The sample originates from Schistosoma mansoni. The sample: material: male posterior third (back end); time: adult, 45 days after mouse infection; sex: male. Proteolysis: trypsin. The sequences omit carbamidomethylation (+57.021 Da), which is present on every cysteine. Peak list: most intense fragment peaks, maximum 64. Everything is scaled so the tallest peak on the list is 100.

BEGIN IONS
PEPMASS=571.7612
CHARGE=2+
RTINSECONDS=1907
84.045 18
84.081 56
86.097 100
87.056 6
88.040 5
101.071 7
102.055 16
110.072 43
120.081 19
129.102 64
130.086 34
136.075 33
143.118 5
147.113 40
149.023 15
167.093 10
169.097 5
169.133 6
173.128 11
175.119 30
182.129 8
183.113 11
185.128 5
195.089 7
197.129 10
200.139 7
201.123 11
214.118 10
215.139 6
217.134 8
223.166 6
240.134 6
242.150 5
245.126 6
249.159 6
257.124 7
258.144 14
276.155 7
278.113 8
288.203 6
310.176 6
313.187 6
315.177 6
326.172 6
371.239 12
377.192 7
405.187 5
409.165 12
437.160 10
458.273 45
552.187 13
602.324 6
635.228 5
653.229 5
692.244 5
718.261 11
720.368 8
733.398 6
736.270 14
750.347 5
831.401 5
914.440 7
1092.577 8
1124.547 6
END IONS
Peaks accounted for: 147.113 y1 +K; 276.155 y2 +E; 437.160 b4; 552.187 b5 +D; 653.229 b6 +T; 129.102 y1-H2O; 130.086 y1-NH3; 258.144 y2-H2O; 635.228 b6-H2O; 736.270 b7-H2O; 84.045 a1; 409.165 a4; 84.081 K-NH3 immonium; 86.097 L/I immonium; 88.040 D immonium; 101.071 Q immonium; 102.055 E immonium; 110.072 H immonium
Possible sequences:
* (pyro)-QMGHDTTLEK (99%)
Modified residues: cyclisation to pyroglutamate on the N-terminus; Molecular formula: C47H75N13O18S; Mass error: +0.4 ppm; Intensity explained: 52%; Bonds covered: 5 of 9; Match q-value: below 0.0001; From protein: 60S acidic ribosomal protein P0 (C4PZS5); Measured neutral mass: 1141.508 Da